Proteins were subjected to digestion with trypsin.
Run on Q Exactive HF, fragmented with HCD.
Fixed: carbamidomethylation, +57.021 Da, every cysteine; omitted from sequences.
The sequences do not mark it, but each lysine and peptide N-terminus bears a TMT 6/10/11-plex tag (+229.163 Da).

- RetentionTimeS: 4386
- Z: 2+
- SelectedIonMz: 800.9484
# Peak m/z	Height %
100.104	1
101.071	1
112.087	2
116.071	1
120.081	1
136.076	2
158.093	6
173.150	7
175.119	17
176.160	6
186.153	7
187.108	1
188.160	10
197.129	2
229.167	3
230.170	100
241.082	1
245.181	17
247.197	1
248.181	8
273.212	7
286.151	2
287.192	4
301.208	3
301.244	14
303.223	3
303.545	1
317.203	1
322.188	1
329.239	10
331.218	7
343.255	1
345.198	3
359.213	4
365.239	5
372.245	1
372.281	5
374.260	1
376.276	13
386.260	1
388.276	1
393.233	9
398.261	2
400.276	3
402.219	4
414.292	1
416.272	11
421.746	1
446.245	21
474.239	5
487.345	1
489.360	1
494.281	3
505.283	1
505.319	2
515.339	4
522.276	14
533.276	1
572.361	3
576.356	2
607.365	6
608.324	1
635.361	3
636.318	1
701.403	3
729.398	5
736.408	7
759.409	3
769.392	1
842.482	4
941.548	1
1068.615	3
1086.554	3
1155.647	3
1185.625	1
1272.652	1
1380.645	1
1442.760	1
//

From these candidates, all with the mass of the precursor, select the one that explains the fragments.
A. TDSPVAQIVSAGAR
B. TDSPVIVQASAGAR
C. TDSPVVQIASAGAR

TDSPVIVQASAGAR, candidate B.

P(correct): 99%
Ions assigned: {"y1": 175.119, "y8": 759.409, "y11": 1068.615, "y12": 1155.647, "b1": 331.218, "b2": 446.245, "b3": 533.276, "b5": 729.398, "b6": 842.482, "b7": 941.548, "y1-NH3": 158.093, "y3-NH3": 286.151, "a1": 303.223, "a3": 505.283, "a5": 701.403, "imm. Q": 101.071, "imm. R-NH3": 112.087, "tag ion": 230.170}